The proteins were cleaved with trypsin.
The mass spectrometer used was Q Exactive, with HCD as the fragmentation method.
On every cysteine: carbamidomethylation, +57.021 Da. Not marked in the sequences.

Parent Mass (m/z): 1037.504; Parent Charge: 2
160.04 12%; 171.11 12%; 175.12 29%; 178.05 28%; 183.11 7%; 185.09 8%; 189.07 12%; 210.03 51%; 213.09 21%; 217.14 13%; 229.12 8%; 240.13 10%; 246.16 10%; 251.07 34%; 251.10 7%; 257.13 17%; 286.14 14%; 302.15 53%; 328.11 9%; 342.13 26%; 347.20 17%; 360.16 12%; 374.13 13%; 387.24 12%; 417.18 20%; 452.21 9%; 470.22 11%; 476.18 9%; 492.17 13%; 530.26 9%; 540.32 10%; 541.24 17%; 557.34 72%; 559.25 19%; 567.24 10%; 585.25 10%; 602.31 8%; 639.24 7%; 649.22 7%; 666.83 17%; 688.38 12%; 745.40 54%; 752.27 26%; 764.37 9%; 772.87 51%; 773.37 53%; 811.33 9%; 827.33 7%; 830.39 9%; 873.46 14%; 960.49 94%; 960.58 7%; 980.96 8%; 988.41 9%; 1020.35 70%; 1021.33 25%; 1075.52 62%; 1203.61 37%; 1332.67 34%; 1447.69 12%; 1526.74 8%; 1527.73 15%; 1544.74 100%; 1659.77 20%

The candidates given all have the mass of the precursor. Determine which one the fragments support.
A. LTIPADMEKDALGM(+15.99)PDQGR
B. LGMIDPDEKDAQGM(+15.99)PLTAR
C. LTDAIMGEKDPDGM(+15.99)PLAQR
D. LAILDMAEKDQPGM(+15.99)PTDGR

B fits best. b and y ions matched in the spectrum: 2 for A, 19 for B, 2 for C and 2 for D.

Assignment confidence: high, 99%
Peak labels:
b2 171.11
y1 175.12
DP-28 internal 185.09
GM internal 189.07
DP internal 213.09
ID internal 229.12
y2 246.16
b3 302.15
DPD internal 328.11
PDE internal 342.13
y3 347.20
MID internal 360.16
GMID internal 417.18
PDEK internal 470.22
b5 530.26
y5-17 540.32
y5 557.34
PDEKD internal 585.25
y11^2 602.31
y12^2 666.83
y14-17^2 764.37
y14^2 772.87
y14^2 isotope 773.37
y15^2 830.39
y9 960.49
y18^2 980.96
y10 1075.52
y11 1203.61
y12 1332.67
y13 1447.69
y14-18 1526.74
y14-17 1527.73
y14 1544.74
y15 1659.77